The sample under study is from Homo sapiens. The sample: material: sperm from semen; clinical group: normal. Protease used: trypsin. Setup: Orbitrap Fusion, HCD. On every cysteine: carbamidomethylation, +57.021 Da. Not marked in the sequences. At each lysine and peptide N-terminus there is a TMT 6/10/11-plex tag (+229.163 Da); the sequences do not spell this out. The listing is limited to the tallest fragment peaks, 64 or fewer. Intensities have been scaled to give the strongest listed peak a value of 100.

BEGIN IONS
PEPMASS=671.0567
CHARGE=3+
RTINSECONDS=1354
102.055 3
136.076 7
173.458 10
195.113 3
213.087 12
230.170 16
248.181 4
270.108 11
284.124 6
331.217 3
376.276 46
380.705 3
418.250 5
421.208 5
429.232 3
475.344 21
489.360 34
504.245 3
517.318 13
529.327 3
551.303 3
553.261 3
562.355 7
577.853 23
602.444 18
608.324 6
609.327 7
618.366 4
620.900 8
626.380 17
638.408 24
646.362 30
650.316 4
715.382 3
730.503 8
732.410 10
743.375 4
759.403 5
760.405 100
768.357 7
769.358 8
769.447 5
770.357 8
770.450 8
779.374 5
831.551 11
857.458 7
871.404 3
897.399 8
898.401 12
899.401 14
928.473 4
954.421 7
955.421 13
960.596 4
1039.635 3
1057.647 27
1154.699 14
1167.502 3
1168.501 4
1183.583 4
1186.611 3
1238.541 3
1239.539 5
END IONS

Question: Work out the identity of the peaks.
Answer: 376.276 y1 +K, 489.360 y2 +L, 602.444 y3 +I, 730.503 y4 +Q, 831.551 y5 +T, 960.596 y6 +E, 1057.647 y7 +P, 529.327 y7++, 1154.699 y8 +P, 577.853 y8++, 626.380 y9++ +P, 331.217 b1 +T, 418.250 b2 +S, 517.318 b3 +V, 646.362 b4 +E, 760.405 b5 +N, 857.458 b6 +P, 1039.635 y7-H2O, 743.375 b5-NH3, 618.366 a4, 732.410 a5, 195.113 int(PP), 421.208 int(PPPE), 553.261 int(PPETQ), 650.316 int(PPPETQ), 102.055 immonium E, 230.170 cleaved tag

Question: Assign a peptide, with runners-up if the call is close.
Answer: TSVENPPPETQILK (prob. 99%)

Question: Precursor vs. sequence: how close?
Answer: Calculated m/z: 671.0540; error: +4.0 ppm.

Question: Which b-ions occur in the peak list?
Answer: b1, b2, b3, b4, b5 and b6.